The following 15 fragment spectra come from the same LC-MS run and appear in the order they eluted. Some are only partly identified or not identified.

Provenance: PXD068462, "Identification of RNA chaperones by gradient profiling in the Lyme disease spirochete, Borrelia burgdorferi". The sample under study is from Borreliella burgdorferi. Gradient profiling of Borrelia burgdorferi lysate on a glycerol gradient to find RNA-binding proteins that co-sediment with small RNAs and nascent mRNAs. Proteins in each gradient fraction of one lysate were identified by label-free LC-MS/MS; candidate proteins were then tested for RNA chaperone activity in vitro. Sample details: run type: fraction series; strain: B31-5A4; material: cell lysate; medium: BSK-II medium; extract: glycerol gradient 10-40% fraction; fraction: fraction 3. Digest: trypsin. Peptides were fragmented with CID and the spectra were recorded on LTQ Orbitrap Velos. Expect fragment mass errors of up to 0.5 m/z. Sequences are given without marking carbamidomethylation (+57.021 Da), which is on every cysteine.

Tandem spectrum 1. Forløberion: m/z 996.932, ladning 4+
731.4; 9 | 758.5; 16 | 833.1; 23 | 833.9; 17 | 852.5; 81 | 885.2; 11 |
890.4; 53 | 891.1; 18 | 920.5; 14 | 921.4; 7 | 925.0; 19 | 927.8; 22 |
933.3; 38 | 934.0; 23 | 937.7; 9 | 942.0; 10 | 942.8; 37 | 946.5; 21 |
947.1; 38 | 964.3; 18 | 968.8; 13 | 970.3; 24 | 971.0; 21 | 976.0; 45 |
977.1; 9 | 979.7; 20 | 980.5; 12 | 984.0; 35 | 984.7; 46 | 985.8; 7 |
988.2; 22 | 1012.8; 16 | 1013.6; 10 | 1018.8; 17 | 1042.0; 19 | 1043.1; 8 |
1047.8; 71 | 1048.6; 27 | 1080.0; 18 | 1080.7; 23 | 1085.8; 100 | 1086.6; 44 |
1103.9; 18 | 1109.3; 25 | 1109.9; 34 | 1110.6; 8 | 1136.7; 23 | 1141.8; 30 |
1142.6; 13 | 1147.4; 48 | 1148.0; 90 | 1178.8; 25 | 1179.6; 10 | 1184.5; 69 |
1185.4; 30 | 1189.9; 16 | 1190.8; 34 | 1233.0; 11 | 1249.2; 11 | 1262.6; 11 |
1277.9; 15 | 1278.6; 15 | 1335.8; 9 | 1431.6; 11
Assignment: DSSQQNANSQQENGPQSNTSEEGKEADYEVVDEDKK
Reliability: strong, 90%
Alternative assignments: none
Modified residues: none | Formula: C158H246N48O73 | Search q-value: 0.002 | Organism: Borreliella burgdorferi | Order not fixed by the main ion series: D1-Q5, N6-A7, S9-Q10, P15-Q16, S17-S20, E21-K36
Ion assignments:
y16²⁺	942.0
y20²⁺	1136.7
y22²⁺	1249.2
y23²⁺	1277.9
y23³⁺	852.5
y24³⁺	890.4
y25³⁺	933.3
y26³⁺	976.0
y28³⁺	1047.8
y29³⁺	1085.8
y31³⁺	1147.4
b7	731.4
b13	1431.6

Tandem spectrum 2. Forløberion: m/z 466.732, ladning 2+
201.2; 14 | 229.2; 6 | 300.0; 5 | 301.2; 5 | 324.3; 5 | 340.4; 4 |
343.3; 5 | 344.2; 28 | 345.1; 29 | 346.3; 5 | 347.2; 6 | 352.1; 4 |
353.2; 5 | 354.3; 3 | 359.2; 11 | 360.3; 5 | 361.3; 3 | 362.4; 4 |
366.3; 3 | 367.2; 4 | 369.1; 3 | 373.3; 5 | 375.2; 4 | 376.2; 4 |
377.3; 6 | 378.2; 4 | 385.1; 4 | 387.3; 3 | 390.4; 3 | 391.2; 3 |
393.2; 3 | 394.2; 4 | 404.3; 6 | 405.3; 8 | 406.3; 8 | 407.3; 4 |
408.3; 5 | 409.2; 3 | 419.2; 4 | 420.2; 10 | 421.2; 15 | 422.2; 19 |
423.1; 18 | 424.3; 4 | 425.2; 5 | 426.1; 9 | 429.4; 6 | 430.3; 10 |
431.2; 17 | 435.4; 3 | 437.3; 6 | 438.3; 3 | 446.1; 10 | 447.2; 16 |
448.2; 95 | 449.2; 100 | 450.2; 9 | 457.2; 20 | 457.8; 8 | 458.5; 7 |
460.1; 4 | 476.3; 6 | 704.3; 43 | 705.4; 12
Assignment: DIDIVDDK
Reliability: moderate, 70%
Alternative assignments: none
Ion assignments:
y3	377.3
y4	476.3
y6	704.3
b2	229.2
b3	344.2
b4	457.2
y3-H2O	359.2
a2	201.2
y6 M+1	705.4

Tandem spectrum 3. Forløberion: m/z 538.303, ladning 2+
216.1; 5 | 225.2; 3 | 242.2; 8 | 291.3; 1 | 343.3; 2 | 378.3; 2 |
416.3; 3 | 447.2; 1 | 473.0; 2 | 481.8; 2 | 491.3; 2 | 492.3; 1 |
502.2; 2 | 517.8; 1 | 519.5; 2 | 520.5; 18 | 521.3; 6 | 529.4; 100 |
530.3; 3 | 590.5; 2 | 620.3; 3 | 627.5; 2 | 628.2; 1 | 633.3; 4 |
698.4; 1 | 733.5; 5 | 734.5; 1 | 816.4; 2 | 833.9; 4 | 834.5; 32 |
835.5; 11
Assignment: LQTLELSSGK
Reliability: very strong, 99%
Alternative assignments: none
Modified residues: none | Formula: C46H82N12O17 | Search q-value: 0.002 | Organism: Borreliella burgdorferi | Order not fixed by the main ion series: L1-Q2, S8-K10
Ion assignments:
y3	291.3
y4	378.3
y5	491.3
y6	620.3
y7	733.5
y8	834.5
b2	242.2
b3	343.3
b2-NH3	225.2
prec-H2O²⁺	529.4
y7 M+1	734.5
y8 M+1	835.5

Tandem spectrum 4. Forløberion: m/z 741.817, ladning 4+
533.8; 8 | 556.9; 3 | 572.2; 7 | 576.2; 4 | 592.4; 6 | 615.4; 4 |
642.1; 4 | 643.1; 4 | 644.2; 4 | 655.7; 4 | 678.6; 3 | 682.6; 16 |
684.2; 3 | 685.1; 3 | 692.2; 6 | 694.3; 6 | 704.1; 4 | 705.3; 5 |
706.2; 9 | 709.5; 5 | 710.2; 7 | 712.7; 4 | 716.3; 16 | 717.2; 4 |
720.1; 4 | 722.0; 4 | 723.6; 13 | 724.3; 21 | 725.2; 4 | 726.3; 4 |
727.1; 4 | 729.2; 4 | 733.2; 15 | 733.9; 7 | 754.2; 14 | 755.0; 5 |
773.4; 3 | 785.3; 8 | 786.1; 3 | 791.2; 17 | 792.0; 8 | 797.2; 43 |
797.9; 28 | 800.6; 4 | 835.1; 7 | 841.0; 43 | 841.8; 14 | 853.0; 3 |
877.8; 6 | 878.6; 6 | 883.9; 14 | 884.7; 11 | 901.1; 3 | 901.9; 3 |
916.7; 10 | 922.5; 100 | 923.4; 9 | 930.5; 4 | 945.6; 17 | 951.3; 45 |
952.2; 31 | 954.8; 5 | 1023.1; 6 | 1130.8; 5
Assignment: ISDEMENTSDEDSKVTAPM(ox)TDKDMMK
Reliability: very weak, 35%
Alternative assignments: ISDEMENTSDEDSKVTAPMTDKDM(ox)MK (very weak, 35%); ISDEMENTSDEDSKVTAPMTDKDMM(ox)K (very weak, 30%)
Ion assignments under the best match:
y14³⁺	533.8
y18²⁺	1023.1
y18³⁺	682.6
y19³⁺	716.3
y20³⁺	754.2
y21³⁺	797.2
y23³⁺	883.9
y25³⁺	951.3
b5	576.2
b6	705.3
b15²⁺ or y22³⁺	841.0

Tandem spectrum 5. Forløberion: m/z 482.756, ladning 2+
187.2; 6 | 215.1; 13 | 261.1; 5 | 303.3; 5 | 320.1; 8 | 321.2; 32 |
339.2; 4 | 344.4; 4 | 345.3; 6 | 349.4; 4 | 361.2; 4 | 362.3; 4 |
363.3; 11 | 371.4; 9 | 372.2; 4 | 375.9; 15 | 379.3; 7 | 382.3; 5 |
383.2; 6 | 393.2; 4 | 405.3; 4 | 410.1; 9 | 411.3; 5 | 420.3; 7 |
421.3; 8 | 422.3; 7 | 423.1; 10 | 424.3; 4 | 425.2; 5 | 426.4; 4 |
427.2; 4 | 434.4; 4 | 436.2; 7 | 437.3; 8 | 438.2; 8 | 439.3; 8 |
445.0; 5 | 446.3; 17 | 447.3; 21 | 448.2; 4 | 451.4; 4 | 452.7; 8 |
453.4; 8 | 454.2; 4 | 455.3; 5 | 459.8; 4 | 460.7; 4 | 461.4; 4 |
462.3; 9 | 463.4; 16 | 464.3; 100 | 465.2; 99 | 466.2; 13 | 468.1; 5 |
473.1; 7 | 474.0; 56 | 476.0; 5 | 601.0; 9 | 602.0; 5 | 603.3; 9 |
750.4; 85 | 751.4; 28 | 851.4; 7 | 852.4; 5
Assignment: ITFEEAVR
Reliability: strong, 95%
Alternative assignments: none
Modified residues: none | Formula: C43H69N11O14 | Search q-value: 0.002 | Organism: Borreliella burgdorferi | Order not fixed by the main ion series: A6-R8
Ion assignments:
y3	345.3
y5	603.3
y6	750.4
y6²⁺	375.9
y7	851.4
b2	215.1
a2	187.2
prec-H2O²⁺	474.0
y6 M+1	751.4
y7 M+1	852.4

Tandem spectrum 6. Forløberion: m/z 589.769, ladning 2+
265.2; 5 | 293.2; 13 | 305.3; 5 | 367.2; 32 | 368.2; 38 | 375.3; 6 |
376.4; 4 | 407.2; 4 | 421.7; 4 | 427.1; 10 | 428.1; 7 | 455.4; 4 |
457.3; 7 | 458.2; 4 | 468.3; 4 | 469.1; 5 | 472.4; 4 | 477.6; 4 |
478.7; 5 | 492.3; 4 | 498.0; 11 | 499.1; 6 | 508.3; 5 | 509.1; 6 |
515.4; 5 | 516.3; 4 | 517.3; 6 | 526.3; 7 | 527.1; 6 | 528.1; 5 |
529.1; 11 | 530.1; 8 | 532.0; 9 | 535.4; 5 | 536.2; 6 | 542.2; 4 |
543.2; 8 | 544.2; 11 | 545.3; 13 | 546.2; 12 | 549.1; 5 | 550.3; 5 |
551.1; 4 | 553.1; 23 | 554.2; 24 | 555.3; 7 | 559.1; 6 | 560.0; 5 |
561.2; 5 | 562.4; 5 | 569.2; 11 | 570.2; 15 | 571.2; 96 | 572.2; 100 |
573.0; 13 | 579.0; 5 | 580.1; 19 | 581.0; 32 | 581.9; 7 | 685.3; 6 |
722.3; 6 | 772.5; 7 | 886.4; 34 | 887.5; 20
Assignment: YENSIDFYK
Reliability: very strong, 99%
Alternative assignments: none
Modified residues: none | Formula: C55H75N11O18 | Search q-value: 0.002 | Organism: Borreliella burgdorferi | Order not fixed by the main ion series: Y1-E2, F7-K9
Ion assignments:
y3	457.3
y4	572.2
y5	685.3
y6	772.5
y7	886.4
b2	293.2
b3	407.2
b6	722.3
a2	265.2
prec-H2O²⁺	581.0
y4 M+1	573.0
y7 M+1	887.5

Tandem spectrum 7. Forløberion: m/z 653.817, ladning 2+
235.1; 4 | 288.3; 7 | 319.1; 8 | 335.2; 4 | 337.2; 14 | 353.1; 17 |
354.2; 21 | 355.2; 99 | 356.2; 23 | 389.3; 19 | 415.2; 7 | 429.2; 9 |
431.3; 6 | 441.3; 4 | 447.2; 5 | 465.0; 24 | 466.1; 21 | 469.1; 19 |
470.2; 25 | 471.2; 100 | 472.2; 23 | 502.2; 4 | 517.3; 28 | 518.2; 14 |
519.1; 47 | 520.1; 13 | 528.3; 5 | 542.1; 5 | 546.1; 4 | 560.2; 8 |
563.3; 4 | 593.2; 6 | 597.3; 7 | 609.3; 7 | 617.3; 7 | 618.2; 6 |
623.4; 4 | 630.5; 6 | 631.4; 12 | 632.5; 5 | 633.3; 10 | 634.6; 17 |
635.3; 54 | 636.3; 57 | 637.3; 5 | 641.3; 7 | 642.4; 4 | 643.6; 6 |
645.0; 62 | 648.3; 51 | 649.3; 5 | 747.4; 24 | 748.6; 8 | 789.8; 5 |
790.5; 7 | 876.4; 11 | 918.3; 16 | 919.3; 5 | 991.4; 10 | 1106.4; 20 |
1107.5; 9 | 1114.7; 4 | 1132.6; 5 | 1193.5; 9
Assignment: ISDDEVMQTIR
Reliability: very strong, 99%
Alternative assignments: none
Modified residues: none | Formula: C53H91N15O21S | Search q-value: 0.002 | Organism: Borreliella burgdorferi | Order not fixed by the main ion series: T9-I10
Ion assignments:
y3	389.3
y4	517.3
y5	648.3
y6	747.4
y7	876.4
y8	991.4
y9	1106.4
y10	1193.5
y10²⁺	597.3
b4	431.3
b5	560.2
b7	790.5
b8	918.3
b10	1132.6
b6-H2O	641.3
prec-H2O²⁺	645.0
y5 M+1	649.3
y6 M+1	748.6
b8 M+1	919.3
y9 M+1	1107.5

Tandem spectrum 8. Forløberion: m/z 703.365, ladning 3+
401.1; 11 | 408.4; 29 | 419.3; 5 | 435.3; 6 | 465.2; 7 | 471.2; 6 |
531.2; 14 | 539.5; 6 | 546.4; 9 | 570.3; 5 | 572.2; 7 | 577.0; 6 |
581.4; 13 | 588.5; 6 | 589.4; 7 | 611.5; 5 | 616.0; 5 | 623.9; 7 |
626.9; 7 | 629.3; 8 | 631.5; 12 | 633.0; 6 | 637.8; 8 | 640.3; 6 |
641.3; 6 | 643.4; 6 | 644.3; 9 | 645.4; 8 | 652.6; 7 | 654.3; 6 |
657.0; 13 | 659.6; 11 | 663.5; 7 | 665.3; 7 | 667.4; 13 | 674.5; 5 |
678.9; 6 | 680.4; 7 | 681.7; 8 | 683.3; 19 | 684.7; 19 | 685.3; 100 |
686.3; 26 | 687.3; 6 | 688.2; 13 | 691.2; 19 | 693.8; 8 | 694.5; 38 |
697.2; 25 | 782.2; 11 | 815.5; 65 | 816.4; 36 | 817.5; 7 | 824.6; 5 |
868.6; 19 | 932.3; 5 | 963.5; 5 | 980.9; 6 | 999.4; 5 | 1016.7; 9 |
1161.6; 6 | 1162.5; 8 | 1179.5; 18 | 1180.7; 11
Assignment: no peptide assigned

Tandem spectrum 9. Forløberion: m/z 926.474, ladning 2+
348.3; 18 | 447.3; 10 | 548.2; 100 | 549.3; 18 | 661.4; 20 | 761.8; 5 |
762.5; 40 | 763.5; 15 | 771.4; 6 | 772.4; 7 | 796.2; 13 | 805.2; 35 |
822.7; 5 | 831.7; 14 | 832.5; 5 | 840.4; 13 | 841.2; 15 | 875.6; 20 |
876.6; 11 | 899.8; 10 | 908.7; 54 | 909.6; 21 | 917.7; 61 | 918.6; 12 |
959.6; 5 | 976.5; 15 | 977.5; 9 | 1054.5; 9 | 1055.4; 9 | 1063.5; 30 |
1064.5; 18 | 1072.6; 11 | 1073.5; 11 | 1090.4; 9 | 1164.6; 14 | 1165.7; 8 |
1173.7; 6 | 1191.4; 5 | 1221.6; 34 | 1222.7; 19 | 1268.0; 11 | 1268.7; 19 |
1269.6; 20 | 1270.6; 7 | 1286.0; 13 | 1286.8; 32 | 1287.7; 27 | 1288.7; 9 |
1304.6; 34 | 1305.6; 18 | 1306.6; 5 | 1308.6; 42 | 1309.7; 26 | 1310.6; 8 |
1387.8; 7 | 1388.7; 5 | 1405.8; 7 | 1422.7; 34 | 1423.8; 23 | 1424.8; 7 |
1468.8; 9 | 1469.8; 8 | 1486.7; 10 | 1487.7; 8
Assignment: TAAWNSGTSTLTITVNSK
Reliability: very strong, 99%
Alternative assignments: none
Modified residues: none | Formula: C79H130N22O29 | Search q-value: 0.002 | Organism: Borreliella burgdorferi | Order not fixed by the main ion series: T1-A2, N16-K18
Ion assignments:
y3	348.3
y4	447.3
y5	548.2
y6	661.4
y7	762.5
y8	875.6
y9	976.5
y10	1063.5
y11	1164.6
y12	1221.6
y13	1308.6
y14	1422.7
y15²⁺	805.2
y16²⁺	840.4
b11	1090.4
b12	1191.4
b13	1304.6
b8-H2O	771.4
b8-NH3	772.4
b11-H2O	1072.6
b11-NH3	1073.5
b12-H2O	1173.7
b14-H2O	1387.8
b15-H2O	1486.7
prec-H2O²⁺	917.7
y5 M+1	549.3
y7 M+1	763.5
y8 M+1	876.6
y10 M+1	1064.5
y11 M+1	1165.7
y12 M+1	1222.7
b13 M+1	1305.6
y13 M+1	1309.7
y14 M+1	1423.8

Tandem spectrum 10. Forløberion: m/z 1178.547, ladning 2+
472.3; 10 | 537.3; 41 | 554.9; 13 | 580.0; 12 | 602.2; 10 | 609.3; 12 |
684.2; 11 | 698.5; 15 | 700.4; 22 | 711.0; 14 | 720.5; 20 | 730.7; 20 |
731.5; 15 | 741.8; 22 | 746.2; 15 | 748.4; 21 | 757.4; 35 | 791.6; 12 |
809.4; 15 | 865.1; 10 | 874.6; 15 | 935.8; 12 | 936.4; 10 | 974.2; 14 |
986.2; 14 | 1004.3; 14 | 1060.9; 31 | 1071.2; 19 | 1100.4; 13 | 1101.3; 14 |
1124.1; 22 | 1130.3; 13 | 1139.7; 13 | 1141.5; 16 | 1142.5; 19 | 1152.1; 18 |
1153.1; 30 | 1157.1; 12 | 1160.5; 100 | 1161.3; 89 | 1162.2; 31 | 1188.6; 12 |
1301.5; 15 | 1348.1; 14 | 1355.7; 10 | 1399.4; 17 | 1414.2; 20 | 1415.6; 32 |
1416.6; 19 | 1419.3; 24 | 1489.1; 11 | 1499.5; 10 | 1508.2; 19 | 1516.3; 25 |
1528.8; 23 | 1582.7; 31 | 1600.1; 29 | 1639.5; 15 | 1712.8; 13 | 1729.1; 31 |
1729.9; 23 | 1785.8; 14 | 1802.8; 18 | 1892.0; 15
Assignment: AEDALQEALNNSNTQGYQYAR
Reliability: strong, 90%
Alternative assignments: none
Modified residues: none | Formula: C98H150N30O38 | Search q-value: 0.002 | Organism: Borreliella burgdorferi | Order not fixed by the main ion series: A1-Q6, E7-A8, N11-S12, N13-G16, Q18-R21
Ion assignments:
y4	537.3
y5	700.4
y9	1100.4
y11	1301.5
y12	1415.6
y13	1528.8
y15	1729.1
y15²⁺	865.1
b17-NH3	1802.8
a5	472.3
y6 or b7	757.4
b15-NH3 or y14-NH3	1582.7
y12 M+1	1416.6
y15 M+1	1729.9

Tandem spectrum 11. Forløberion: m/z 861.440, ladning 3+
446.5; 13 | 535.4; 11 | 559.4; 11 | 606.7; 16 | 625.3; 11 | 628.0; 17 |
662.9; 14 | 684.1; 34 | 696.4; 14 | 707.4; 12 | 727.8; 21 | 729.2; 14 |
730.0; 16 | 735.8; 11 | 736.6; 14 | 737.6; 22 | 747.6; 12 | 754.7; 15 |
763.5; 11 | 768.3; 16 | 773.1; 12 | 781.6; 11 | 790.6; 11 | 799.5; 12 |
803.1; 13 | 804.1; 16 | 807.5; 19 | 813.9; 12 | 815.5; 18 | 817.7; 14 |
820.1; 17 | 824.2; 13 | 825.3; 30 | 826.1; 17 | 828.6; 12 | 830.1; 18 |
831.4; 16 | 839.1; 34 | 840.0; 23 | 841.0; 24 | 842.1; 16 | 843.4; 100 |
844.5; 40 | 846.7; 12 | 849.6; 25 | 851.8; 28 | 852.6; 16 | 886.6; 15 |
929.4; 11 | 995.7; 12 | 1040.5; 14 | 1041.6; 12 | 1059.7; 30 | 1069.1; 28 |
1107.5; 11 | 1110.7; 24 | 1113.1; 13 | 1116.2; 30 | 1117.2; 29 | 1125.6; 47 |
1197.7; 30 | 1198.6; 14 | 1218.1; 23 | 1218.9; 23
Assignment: no reliable match

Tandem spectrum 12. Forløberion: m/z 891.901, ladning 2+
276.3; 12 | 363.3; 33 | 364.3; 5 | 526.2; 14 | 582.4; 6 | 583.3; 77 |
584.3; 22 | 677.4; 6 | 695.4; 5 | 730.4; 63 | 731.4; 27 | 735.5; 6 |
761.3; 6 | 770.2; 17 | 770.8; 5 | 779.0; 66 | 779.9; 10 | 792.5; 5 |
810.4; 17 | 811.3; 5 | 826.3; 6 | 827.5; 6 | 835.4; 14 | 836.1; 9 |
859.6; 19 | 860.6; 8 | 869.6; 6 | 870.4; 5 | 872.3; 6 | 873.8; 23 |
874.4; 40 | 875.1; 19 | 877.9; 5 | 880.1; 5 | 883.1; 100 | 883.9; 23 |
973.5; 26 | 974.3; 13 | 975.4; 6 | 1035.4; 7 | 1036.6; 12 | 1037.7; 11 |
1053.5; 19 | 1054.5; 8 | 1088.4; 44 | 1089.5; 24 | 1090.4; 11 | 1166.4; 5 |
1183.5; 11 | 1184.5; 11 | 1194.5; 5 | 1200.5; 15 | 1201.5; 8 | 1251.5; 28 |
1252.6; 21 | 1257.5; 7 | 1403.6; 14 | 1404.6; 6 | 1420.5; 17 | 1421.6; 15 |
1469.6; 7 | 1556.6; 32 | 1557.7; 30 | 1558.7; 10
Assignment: unknown

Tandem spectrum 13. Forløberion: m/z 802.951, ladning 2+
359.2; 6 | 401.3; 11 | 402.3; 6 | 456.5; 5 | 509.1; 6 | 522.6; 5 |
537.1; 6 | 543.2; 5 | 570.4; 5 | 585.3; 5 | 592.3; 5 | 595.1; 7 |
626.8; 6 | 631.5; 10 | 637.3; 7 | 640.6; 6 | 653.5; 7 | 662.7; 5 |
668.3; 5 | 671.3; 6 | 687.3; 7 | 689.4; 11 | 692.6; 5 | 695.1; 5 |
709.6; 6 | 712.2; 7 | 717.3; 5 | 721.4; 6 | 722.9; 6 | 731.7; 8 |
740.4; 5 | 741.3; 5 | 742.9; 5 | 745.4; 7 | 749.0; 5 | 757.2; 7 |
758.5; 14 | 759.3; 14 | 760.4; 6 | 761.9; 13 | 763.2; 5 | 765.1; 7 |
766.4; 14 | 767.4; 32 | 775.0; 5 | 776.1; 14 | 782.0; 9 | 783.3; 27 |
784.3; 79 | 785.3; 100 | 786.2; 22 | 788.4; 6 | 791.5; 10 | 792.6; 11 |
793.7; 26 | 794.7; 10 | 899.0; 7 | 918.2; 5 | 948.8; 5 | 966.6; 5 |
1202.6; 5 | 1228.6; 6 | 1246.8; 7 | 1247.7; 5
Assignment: no reliable match

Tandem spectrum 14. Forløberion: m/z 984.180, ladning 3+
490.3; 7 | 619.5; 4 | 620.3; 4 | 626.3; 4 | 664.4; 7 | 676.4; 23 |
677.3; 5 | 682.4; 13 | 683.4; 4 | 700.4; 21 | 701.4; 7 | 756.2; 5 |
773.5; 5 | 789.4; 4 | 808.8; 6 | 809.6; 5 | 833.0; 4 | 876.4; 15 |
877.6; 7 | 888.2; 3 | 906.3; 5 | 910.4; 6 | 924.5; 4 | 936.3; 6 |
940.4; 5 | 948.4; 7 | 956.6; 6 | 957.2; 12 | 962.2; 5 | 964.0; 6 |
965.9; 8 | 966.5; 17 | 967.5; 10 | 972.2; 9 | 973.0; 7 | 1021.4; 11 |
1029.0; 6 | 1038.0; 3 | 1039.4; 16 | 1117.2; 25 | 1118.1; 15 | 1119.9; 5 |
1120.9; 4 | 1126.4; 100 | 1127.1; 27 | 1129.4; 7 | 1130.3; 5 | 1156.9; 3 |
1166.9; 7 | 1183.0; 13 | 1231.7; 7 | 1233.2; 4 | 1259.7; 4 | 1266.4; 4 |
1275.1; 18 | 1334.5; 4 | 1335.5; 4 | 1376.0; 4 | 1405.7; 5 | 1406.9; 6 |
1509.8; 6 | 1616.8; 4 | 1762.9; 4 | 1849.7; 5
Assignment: GLDVTTLPLEPVVAPSVESAVSLGESNNR
Reliability: strong, 90%
Alternative assignments: none
Modified residues: none | Formula: C127H212N34O46 | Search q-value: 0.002 | Organism: Borreliella burgdorferi | Order not fixed by the main ion series: G1-T5, P8-L9, P11-V13, P15-V21, S26-R29
Ion assignments:
y4	490.3
y5	619.5
y6	676.4
y7	789.4
y8	876.4
y15²⁺	773.5
y16	1616.8
y19²⁺	956.6
y22²⁺	1126.4
y23²⁺	1183.0
y24²⁺	1233.2
b7	700.4
b9	910.4
b10	1039.4
b14	1405.7
b21²⁺	1038.0
b24²⁺	1166.9
y22-H2O²⁺	1117.2
b7-H2O	682.4
b21-H2O²⁺	1029.0
y20²⁺ or b10-H2O	1021.4
y6 M+1	677.3
b7-H2O M+1	683.4
b7 M+1	701.4
y8 M+1	877.6

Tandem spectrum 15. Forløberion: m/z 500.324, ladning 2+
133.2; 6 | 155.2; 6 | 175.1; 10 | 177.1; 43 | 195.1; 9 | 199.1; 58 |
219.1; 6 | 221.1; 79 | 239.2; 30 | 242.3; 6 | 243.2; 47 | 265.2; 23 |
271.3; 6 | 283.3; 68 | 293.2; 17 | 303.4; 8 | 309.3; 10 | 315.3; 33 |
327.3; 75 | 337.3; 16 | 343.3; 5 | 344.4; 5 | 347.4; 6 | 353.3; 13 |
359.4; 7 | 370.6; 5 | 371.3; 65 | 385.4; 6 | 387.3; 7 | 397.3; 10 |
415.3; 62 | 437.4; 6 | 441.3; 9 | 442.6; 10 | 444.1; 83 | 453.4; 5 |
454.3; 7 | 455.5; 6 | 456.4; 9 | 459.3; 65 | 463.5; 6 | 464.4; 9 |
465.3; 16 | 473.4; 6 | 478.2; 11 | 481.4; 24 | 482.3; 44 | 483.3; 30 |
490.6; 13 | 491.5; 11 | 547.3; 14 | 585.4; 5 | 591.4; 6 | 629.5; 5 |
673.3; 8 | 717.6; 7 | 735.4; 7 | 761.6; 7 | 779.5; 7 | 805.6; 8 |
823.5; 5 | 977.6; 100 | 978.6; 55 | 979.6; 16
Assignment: not identified